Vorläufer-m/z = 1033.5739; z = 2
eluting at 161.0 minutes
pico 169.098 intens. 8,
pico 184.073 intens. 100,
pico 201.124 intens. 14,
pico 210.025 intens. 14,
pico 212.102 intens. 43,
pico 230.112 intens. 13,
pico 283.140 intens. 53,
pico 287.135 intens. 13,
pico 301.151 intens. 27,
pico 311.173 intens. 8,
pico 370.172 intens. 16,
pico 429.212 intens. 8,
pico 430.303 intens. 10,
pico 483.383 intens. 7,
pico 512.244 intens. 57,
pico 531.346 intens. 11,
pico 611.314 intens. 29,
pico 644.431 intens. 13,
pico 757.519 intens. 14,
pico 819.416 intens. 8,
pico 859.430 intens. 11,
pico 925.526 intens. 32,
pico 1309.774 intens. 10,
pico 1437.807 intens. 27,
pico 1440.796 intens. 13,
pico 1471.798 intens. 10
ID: [+43.0058]-VSAQTVETTSYVLLTGLIK
Posterior probability: 0.90
Modifications: carbamylation on the N-terminus | Error: +1.2 ppm | Matched intensity: 60% | Bond coverage: 9 of 18 | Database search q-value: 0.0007 | Order taken from the database: V1-S2, T5-V6, E7-T8, T9-V12, G16-K19
Interpreted peaks:
430.303 y4
531.346 y5
644.431 y6
757.519 y7
1437.807 y13
230.112 b2
301.151 b3
429.212 b4
859.430 b8
212.102 b2-H2O
283.140 b3-H2O
512.244 b5-H2O
611.314 b6-H2O
201.124 internal TV
287.135 internal SAQ

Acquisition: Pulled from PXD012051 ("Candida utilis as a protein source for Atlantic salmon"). Sample origin: Salmo salar. Experimental condition: material: blood plasma. The proteins had been digested by trypsin. Instrument for these spectra: Q Exactive.